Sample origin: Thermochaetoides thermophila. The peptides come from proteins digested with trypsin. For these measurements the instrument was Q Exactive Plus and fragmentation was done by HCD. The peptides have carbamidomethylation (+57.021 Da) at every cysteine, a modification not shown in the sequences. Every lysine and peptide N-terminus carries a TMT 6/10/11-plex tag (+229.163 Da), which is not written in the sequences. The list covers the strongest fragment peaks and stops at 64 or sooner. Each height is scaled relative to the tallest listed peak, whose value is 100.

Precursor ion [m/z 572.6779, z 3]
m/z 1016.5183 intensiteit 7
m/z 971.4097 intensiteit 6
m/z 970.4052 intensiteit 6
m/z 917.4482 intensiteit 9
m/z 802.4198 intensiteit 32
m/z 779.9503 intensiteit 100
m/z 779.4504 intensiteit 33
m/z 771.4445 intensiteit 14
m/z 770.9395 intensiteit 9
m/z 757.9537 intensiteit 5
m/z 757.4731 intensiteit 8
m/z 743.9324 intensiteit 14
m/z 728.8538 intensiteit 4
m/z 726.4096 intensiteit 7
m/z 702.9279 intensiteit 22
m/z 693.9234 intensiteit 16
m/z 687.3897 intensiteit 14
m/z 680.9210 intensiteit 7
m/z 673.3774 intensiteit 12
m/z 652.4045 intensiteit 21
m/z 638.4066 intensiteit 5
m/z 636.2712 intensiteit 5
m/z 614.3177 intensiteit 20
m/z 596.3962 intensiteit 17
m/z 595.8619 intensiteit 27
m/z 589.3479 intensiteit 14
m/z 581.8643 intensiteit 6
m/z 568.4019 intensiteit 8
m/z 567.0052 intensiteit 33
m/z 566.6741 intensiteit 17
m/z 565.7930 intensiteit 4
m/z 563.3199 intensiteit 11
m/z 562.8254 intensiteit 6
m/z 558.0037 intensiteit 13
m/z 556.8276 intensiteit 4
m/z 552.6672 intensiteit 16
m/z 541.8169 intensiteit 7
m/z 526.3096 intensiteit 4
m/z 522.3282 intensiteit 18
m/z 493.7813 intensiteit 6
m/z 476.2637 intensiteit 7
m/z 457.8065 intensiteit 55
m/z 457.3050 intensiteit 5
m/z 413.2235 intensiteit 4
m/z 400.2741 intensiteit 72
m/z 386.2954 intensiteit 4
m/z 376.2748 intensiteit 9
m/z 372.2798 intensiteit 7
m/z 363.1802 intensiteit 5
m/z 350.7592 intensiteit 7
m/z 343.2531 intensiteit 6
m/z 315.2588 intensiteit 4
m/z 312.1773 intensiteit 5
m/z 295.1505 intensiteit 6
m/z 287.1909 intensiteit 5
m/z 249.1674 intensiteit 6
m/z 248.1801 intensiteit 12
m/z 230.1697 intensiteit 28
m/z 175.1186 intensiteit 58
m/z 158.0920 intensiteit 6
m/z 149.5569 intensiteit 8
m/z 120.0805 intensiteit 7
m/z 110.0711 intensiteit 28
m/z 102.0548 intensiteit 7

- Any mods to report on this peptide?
  No, none to report.

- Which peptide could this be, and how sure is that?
    LKVDEFITHR, 0.99

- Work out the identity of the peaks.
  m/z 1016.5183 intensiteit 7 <y8+>
m/z 971.4097 intensiteit 6 <n/a>
m/z 970.4052 intensiteit 6 <n/a>
m/z 917.4482 intensiteit 9 <y7+>
m/z 802.4198 intensiteit 32 <y6+>
m/z 779.9503 intensiteit 100 <n/a>
m/z 779.4504 intensiteit 33 <n/a>
m/z 771.4445 intensiteit 14 <n/a>
m/z 770.9395 intensiteit 9 <n/a>
m/z 757.9537 intensiteit 5 <n/a>
m/z 757.4731 intensiteit 8 <n/a>
m/z 743.9324 intensiteit 14 <n/a>
m/z 728.8538 intensiteit 4 <n/a>
m/z 726.4096 intensiteit 7 <n/a>
m/z 702.9279 intensiteit 22 <b8++>
m/z 693.9234 intensiteit 16 <b8-H2O++>
m/z 687.3897 intensiteit 14 <y9++>
m/z 680.9210 intensiteit 7 <n/a>
m/z 673.3774 intensiteit 12 <y5+>
m/z 652.4045 intensiteit 21 <b7++>
m/z 638.4066 intensiteit 5 <n/a>
m/z 636.2712 intensiteit 5 <n/a>
m/z 614.3177 intensiteit 20 <n/a>
m/z 596.3962 intensiteit 17 <n/a>
m/z 595.8619 intensiteit 27 <b6++>
m/z 589.3479 intensiteit 14 <n/a>
m/z 581.8643 intensiteit 6 <n/a>
m/z 568.4019 intensiteit 8 <n/a>
m/z 567.0052 intensiteit 33 <parent-NH3+++>
m/z 566.6741 intensiteit 17 <parent-H2O+++>
m/z 565.7930 intensiteit 4 <n/a>
m/z 563.3199 intensiteit 11 <n/a>
m/z 562.8254 intensiteit 6 <n/a>
m/z 558.0037 intensiteit 13 <n/a>
m/z 556.8276 intensiteit 4 <n/a>
m/z 552.6672 intensiteit 16 <n/a>
m/z 541.8169 intensiteit 7 <n/a>
m/z 526.3096 intensiteit 4 <y4+>
m/z 522.3282 intensiteit 18 <b5++>
m/z 493.7813 intensiteit 6 <n/a>
m/z 476.2637 intensiteit 7 <n/a>
m/z 457.8065 intensiteit 55 <b4++>
m/z 457.3050 intensiteit 5 <n/a>
m/z 413.2235 intensiteit 4 <y3+>
m/z 400.2741 intensiteit 72 <n/a>
m/z 386.2954 intensiteit 4 <n/a>
m/z 376.2748 intensiteit 9 <n/a>
m/z 372.2798 intensiteit 7 <n/a>
m/z 363.1802 intensiteit 5 <n/a>
m/z 350.7592 intensiteit 7 <b2++>
m/z 343.2531 intensiteit 6 <b1+>
m/z 315.2588 intensiteit 4 <a1+>
m/z 312.1773 intensiteit 5 <y2+>
m/z 295.1505 intensiteit 6 <y2-NH3+>
m/z 287.1909 intensiteit 5 <n/a>
m/z 249.1674 intensiteit 6 <n/a>
m/z 248.1801 intensiteit 12 <n/a>
m/z 230.1697 intensiteit 28 <whole tag>
m/z 175.1186 intensiteit 58 <y1+>
m/z 158.0920 intensiteit 6 <y1-NH3+>
m/z 149.5569 intensiteit 8 <n/a>
m/z 120.0805 intensiteit 7 <imm F>
m/z 110.0711 intensiteit 28 <imm H>
m/z 102.0548 intensiteit 7 <imm E>

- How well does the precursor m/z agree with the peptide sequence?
  Calculation gives m/z 572.6785, hence an error of -1.0 ppm.

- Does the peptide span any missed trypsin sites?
  1 skipped, after K2.

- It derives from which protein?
  S-(hydroxymethyl)glutathione dehydrogenase (CTHT_0052630, G0SDQ6, Chaetomium thermophilum), residues 347 to 356.